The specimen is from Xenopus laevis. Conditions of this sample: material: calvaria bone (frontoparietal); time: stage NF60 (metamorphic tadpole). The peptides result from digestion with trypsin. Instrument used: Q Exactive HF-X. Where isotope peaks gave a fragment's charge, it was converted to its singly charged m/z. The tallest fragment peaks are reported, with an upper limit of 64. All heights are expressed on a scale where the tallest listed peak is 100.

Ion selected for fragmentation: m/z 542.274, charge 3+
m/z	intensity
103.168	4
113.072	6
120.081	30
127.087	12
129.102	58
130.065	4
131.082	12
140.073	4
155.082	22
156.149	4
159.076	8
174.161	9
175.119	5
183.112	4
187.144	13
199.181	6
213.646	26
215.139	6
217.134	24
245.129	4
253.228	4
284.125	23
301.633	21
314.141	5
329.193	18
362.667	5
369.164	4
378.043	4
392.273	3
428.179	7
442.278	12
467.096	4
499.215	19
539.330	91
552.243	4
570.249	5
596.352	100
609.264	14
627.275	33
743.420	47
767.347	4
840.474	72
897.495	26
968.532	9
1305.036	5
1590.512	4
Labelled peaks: 120.081: F immonium; 127.087: PG-28 internal; 131.082: a2; 155.082: PG internal; 159.076: b2; 175.119: y1; 217.134: PF-28 internal; 245.129: PF internal; 284.125: PGE internal; 329.193: y3; 428.179: PGESG internal; 442.278: y4; 499.215: PGESGA internal; 539.330: y5; 596.352: y6; 743.420: y7; 840.474: y8; 897.495: y9; 968.532: y10
Best hit: GTPGESGAAGPFGPLGPR
Probability correct: 99%
Monoisotopic mass: 1623.8005 Da; Matched intensity: 67%; Bonds covered: 10 of 17; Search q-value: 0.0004; Residues the ladder does not order: G1-T2, P3-A8, G16-P17